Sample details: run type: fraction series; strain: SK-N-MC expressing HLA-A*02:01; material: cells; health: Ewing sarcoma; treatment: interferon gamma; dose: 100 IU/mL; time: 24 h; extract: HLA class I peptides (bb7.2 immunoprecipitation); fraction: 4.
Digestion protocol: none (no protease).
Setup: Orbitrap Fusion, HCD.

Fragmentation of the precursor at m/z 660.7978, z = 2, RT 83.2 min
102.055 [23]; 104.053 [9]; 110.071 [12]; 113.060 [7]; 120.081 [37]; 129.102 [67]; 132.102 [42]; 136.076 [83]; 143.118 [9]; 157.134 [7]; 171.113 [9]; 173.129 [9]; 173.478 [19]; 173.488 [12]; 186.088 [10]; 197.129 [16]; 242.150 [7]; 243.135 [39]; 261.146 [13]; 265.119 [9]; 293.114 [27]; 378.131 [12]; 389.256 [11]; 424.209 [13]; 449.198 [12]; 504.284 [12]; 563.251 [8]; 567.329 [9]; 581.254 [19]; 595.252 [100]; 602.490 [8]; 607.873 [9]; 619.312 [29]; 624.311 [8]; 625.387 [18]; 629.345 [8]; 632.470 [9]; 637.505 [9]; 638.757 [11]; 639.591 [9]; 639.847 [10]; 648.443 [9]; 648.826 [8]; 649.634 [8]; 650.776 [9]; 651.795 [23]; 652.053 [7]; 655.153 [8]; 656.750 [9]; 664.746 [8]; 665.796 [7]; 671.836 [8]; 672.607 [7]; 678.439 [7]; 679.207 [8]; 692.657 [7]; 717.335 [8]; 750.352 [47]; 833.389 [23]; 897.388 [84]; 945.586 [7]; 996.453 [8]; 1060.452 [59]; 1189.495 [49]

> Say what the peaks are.
102.06: Imm-E
104.05: Imm-M
120.08: Imm-F
132.10: y1
136.08: Imm-Y
243.14: y2-18
261.15: y2
265.12: internal YE-28
293.11: internal YE
378.13: internal FDD
389.26: b3
424.21: y3
449.20: b7(2+)
504.28: b4
595.25: b9(2+)
619.31: b5
651.80: precursor-18(2+)
750.35: b6
833.39: b7-64
897.39: b7
996.45: b8-64
1060.45: b8
1189.50: b9

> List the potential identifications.
#1 KLFDDMM[Oxidation]YEL: firm